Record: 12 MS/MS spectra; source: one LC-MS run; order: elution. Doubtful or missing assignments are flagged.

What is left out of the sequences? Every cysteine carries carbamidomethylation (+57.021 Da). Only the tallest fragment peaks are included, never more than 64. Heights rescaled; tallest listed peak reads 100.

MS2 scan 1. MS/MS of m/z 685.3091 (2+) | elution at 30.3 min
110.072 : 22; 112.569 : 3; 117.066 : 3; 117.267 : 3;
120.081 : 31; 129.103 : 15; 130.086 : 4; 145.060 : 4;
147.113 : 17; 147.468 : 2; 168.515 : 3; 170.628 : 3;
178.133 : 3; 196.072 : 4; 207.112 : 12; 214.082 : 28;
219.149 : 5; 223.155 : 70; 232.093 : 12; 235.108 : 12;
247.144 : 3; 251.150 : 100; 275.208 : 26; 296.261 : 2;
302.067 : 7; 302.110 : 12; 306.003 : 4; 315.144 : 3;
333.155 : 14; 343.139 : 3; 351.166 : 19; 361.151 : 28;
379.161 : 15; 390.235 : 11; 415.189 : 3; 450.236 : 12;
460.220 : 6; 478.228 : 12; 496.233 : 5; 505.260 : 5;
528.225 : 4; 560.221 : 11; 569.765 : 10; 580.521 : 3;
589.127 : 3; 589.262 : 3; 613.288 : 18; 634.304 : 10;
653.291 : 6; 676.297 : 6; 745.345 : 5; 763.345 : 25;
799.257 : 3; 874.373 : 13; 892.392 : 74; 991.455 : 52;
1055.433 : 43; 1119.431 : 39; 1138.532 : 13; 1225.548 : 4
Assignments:
  892.39 y7
  991.46 y8
  120.08 immonium F
  214.08 b3-H2O
  361.15 b4-H2O
  275.21 y2
  763.35 y6
  351.17 a4
  613.29 y10^2
  147.11 y1
  379.16 b4
  129.10 y1-H2O
  874.37 y7-H2O
  1138.53 y9
  478.23 b5
  235.11 int. SF
  207.11 int. SF-CO
  232.09 b3
  450.24 a5
  390.24 y3
  569.77 y9^2
  634.30 y5
  676.30 precursor-H2O^2
  460.22 b5-H2O
  496.23 y8^2
  505.26 y4
  219.15 int. FV-CO
  745.35 y6-H2O
  1225.55 y10
  130.09 y1-NH3
  145.06 b2
  247.14 int. FV
  589.26 b6-H2O
  117.07 a2
Interpretation: GSSFVEEEDDKK (very strong)

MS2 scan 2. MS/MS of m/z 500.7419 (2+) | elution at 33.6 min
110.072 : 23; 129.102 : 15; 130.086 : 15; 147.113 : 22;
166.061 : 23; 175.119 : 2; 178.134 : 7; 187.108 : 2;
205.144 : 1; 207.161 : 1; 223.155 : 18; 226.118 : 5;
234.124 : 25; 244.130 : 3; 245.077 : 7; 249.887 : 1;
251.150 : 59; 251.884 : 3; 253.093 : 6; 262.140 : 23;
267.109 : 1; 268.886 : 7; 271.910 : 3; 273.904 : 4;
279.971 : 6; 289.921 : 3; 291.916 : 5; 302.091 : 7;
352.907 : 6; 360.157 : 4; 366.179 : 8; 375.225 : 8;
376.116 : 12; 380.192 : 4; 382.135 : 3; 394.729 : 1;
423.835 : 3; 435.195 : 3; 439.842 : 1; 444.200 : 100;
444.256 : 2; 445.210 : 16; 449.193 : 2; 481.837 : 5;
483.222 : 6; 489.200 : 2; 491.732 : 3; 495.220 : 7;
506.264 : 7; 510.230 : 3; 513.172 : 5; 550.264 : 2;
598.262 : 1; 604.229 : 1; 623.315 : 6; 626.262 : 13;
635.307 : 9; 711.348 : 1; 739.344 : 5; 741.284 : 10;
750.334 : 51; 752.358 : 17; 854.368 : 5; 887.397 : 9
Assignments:
  444.20 y7^2
  251.15 b2
  750.33 y6
  110.07 immonium H
  262.14 y2
  147.11 y1
  223.16 a2
  129.10 y1-H2O
  130.09 y1-NH3
  626.26 b5
  376.12 int. DEM
  635.31 y5
  887.40 y7
  375.23 y3
  366.18 b3
  495.22 b4
  506.26 y4
  245.08 int. DE
  253.09 int. HD
  739.34 b6
  854.37 b7
  360.16 int. MLD
  382.14 int. HDE
  244.13 y2-H2O
  435.20 y7-H2O^2
  489.20 int. DEML
  598.26 a5
  711.35 a6
Interpretation: LHDEMLDK (very strong)

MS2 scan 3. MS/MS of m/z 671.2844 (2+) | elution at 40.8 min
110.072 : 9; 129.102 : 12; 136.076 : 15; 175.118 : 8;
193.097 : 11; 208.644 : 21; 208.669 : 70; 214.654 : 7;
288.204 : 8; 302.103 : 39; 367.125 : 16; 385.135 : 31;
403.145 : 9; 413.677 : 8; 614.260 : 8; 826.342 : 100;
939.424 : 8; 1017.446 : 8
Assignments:
  826.34 y7
  302.10 b3
  385.14 b4-H2O
  136.08 immonium Y
  129.10 y1-H2O
  403.15 b4
  413.68 y7^2
  614.26 y5
  939.42 y8
Interpretation: EDGTLPDSGCYK (strong)

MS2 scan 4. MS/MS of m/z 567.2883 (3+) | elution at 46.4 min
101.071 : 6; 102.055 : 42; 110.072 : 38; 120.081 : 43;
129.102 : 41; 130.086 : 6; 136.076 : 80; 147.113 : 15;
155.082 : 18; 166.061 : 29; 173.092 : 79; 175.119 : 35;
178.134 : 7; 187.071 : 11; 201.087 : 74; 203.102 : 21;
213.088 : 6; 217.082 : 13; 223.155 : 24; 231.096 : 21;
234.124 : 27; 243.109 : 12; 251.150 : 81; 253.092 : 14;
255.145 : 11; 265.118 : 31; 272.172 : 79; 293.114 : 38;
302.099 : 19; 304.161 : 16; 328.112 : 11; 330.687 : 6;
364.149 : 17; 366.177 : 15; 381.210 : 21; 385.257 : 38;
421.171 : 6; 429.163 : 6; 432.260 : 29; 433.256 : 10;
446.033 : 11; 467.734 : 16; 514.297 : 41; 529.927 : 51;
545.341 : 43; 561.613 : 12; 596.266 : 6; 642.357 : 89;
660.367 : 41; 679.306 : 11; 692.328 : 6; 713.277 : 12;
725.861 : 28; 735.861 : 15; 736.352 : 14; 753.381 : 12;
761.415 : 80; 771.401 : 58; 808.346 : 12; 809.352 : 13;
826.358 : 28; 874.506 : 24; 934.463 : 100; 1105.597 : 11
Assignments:
  642.36 y5-H2O
  251.15 b2
  761.42 y6
  545.34 y4
  102.06 immonium E
  660.37 y5
  110.07 immonium H
  175.12 y1
  432.26 y3
  826.36 b7
  223.16 a2
  874.51 y7
  381.21 y6^2
  304.16 y2
  366.18 b3
  809.35 b7-H2O isotope
  808.35 b7-H2O
  561.61 precursor-NH3^3
  679.31 b6-H2O
  596.27 b5
  330.69 y5^2
Interpretation: LHDTETEITDLKER (very strong)

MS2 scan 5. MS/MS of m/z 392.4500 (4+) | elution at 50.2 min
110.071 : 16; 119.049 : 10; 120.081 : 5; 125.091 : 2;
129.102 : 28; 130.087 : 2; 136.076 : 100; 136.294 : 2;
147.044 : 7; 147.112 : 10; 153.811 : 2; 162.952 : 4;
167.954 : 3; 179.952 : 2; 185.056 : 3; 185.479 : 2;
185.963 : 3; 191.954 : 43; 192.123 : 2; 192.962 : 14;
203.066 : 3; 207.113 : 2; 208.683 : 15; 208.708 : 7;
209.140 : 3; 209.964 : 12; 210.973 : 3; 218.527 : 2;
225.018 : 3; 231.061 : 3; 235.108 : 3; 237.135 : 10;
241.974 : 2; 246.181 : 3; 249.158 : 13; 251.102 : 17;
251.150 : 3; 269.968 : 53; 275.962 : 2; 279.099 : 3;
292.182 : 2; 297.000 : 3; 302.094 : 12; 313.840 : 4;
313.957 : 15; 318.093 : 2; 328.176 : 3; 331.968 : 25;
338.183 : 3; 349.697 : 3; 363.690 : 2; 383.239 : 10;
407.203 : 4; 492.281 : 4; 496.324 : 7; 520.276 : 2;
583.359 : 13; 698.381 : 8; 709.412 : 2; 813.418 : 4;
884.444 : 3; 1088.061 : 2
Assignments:
  136.08 immonium Y
  129.10 y1-H2O
  110.07 immonium H
  249.16 a2
  583.36 y5
  147.11 y1
  383.24 y3
  698.38 y6
  496.32 y4
  492.28 a4
  884.44 y8
  338.18 int. SLH
  349.70 y6^2
  246.18 y2
  130.09 y1-NH3
  192.12 y3^2
  520.28 b4
  292.18 y5^2
  318.09 int. DDS
Interpretation: YLKDYADDSLHVK (very strong)

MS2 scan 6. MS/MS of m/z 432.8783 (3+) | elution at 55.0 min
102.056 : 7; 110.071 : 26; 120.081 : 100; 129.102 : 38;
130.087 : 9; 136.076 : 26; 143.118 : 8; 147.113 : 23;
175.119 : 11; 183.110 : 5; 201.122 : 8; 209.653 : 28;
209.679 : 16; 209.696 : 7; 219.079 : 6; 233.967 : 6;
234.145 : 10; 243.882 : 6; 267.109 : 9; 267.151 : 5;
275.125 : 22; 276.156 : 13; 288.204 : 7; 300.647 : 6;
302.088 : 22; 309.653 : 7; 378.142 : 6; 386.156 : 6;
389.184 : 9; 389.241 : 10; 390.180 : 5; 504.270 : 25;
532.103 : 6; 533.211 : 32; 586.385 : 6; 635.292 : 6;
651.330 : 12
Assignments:
  120.08 immonium F
  129.10 y1-H2O
  533.21 b4
  110.07 immonium H
  504.27 y4
  147.11 y1
  275.13 b2
  276.16 y2
  651.33 y5
  389.24 y3
  130.09 y1-NH3
  267.11 b4^2
  102.06 immonium E
  386.16 b3-H2O
Interpretation: HHEEIFDLEK (very strong)

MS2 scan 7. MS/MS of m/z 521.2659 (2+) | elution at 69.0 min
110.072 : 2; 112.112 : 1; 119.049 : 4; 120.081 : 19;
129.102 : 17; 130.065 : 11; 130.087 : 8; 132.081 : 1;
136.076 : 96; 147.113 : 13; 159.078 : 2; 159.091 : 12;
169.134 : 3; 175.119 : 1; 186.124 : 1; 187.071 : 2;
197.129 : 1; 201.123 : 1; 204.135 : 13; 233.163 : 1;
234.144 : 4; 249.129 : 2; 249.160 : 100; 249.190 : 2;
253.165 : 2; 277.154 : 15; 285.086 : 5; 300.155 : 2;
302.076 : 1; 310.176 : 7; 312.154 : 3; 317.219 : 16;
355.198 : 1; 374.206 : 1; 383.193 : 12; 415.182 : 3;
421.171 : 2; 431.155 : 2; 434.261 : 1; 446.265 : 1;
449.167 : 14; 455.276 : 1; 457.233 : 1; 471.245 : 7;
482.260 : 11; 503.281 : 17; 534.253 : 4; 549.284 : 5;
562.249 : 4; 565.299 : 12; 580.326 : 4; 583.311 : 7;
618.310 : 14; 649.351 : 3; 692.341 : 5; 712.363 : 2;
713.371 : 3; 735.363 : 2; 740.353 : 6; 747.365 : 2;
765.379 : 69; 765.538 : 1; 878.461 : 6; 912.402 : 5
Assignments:
  249.16 a2
  136.08 immonium Y
  765.38 y7
  120.08 immonium F
  129.10 y1-H2O
  503.28 y5
  317.22 y3
  277.15 b2
  618.31 y6
  449.17 int. FDGE
  204.14 y2
  147.11 y1
  383.19 y7^2
  130.09 y1-NH3
  878.46 y8
  415.18 int. DGEI
  159.08 int. GE-CO
  300.16 int. GEI
  747.37 y7-H2O
  187.07 int. GE
  446.27 y4
  186.12 y2-H2O
Interpretation: YIFDGEIGK (very strong)

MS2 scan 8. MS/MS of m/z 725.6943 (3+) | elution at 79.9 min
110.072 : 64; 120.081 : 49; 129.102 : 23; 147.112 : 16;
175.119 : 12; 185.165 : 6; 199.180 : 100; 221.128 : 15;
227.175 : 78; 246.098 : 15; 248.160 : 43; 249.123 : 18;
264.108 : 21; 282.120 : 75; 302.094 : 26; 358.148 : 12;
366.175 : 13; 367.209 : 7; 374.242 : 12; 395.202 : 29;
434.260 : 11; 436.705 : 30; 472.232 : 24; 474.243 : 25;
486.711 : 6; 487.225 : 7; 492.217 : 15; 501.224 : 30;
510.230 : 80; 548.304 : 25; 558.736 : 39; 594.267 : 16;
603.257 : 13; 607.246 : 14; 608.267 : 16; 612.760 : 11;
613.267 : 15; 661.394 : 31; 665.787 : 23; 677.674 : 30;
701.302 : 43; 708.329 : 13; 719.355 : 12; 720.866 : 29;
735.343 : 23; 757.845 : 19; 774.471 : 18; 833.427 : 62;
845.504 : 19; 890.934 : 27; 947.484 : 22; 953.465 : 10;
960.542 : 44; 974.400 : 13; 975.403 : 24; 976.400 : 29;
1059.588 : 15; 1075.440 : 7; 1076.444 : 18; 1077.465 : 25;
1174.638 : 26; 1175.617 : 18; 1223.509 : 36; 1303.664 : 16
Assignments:
  199.18 int. LI-CO
  510.23 b5
  227.18 int. LI
  282.12 b3
  110.07 immonium H
  833.43 y15^2
  960.54 y9
  701.30 b13^2
  248.16 y2
  558.74 b10^2
  661.39 y6
  501.22 b9^2
  677.67 y18^3
  436.71 b8^2
  720.87 y13^2
  395.20 b4
  890.93 y16^2
  1174.64 y11
  548.30 y5
  735.34 b7
  129.10 y1-H2O
  665.79 b12^2
  947.48 y17^2
  264.11 b3-H2O
  757.85 b14^2
  845.50 y8
  774.47 y7
  147.11 y1
  1303.66 y12
  608.27 b11^2
  1059.59 y10
  492.22 b5-H2O
  607.25 int. PQHED
  366.18 int. HID
  434.26 y4
  367.21 a4
Interpretation: GSHIDPQHEDVDALINSVTK (very strong)

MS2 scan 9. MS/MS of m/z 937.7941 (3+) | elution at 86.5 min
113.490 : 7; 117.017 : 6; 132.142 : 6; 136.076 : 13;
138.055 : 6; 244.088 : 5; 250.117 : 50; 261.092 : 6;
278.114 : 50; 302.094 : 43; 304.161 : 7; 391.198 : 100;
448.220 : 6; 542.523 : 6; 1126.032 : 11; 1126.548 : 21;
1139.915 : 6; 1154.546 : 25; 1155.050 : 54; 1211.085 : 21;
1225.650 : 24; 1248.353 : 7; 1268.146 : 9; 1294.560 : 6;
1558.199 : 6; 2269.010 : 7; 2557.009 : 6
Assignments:
  391.20 b3
  1155.05 y19^2 isotope
  278.11 b2
  250.12 a2
  1154.55 y19^2
  1225.65 y10
  1211.09 y20^2
  136.08 immonium Y
  1126.03 b19^2
  304.16 y2
Interpretation: NYLLGPFEEISYCPPKENVKEER (strong)

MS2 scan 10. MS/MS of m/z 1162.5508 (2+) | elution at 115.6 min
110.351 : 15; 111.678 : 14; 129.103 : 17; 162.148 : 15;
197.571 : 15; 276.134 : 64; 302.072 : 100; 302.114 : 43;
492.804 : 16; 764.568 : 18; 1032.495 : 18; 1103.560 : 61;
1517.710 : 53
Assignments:
  276.13 b3
  1103.56 y10
  1517.71 y14
  1032.50 y9
  129.10 y1-H2O
Interpretation: GFAISEMAGEDIAECLQGALNK (weak)

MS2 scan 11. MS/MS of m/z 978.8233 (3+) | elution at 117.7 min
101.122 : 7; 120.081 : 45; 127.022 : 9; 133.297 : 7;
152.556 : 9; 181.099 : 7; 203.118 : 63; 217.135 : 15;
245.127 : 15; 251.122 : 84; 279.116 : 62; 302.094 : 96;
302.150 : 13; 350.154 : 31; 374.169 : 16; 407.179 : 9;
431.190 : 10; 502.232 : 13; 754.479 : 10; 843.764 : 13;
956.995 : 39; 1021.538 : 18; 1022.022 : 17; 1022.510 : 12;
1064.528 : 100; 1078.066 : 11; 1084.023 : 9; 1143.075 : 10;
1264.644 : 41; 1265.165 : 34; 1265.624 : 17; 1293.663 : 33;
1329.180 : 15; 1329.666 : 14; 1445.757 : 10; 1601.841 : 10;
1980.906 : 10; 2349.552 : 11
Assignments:
  1064.53 y9
  251.12 a2
  279.12 b2
  120.08 immonium F
  1264.64 y11
  957.00 y17^2
  350.15 b3
  1021.54 y18^2
  302.15 int. GPF
  1078.07 y19^2
  1601.84 y14
  407.18 b4
Interpretation: FMAGPFEIEPITVTHSIPDCSGLFLR (strong)

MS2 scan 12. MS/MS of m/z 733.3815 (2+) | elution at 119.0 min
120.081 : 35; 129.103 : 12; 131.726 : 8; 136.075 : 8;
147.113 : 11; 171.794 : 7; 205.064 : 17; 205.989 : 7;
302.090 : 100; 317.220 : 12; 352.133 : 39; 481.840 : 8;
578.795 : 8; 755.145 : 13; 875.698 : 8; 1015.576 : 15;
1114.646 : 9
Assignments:
  352.13 b3
  120.08 immonium F
  205.06 b2
  1015.58 y9
  129.10 y1-H2O
  317.22 y3
  147.11 y1
  1114.65 y10
Interpretation: M[Oxidation]GFVEDVELILGK (strong)

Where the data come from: The sample was obtained from Arabidopsis thaliana. Recorded for this sample: strain: Columbia-0; genotype: wild type. The peptides come from proteins digested with trypsin. Acquisition: HCD on Q Exactive HF.